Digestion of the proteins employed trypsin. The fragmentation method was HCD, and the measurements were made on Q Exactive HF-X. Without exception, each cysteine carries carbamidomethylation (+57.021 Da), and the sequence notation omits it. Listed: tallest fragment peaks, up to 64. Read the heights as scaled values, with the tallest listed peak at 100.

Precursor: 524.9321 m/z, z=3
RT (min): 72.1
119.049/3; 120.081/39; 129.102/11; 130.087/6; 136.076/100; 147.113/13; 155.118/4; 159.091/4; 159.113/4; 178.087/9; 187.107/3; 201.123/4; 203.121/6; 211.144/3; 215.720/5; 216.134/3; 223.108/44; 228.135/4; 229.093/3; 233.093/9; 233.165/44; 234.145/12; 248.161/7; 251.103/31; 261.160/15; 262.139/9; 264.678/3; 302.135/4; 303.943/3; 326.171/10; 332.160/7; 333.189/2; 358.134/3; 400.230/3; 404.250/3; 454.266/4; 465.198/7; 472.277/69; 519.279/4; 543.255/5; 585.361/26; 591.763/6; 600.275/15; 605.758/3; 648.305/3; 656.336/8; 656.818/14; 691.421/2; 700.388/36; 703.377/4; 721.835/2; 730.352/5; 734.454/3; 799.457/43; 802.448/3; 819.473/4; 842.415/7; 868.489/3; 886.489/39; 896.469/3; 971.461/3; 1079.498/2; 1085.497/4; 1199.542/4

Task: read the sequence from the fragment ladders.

From precursor m/z 524.9321 and charge 3+, the neutral mass comes to 1571.774 Da.

y series, C-terminal residue first, counted from water plus a proton (19.018):
y1 147.113: +128.095 = K
y2 234.145: +87.032 = S
y4 404.250: +170.105 = tentatively A + V, or G + L/I, order unknown
y5 519.279: +115.029 = D
y6 656.336: +137.057 = H
y7 842.415: +186.079 = W
y8 971.461: +129.046 = E
y9 1085.497: +114.036 = N
y10 1199.542: +114.045 = N
How far from the last y ion to MH+? 373.24 = a stretch of undetermined residues

What the steps support is (373.24 Da)NNEWHD(170.105 Da)SK; they leave the rest open.

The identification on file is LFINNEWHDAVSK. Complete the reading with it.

LFI weighs 373.237, for the gap of 373.24.
AV weighs 170.106, for the gap of 170.105.
Its calculated mass is 1571.773 Da, and the precursor gives 1571.774.

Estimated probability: 0.99
Annotated peaks:
120.081	imm F
129.102	y1-H2O
130.087	y1-NH3
147.113	y1
159.091	imm W
216.134	y2-H2O
233.165	a2
234.145	y2
261.160	b2
358.134	int NNE
404.250	y4
519.279	y5
543.255	y9++
591.763	y10-NH3++
600.275	y10++
648.305	y11-NH3++
656.336	y6
656.818	y11++
721.835	y12-NH3++
730.352	y12++
842.415	y7
971.461	y8
1085.497	y9
1199.542	y10
Probably mixed in: YSVDIPLDK [z=2] - b2 251.103, y2 262.139, b4 465.198, y4 472.277, y5 585.361, y6 700.388, y7 799.457, y8 886.489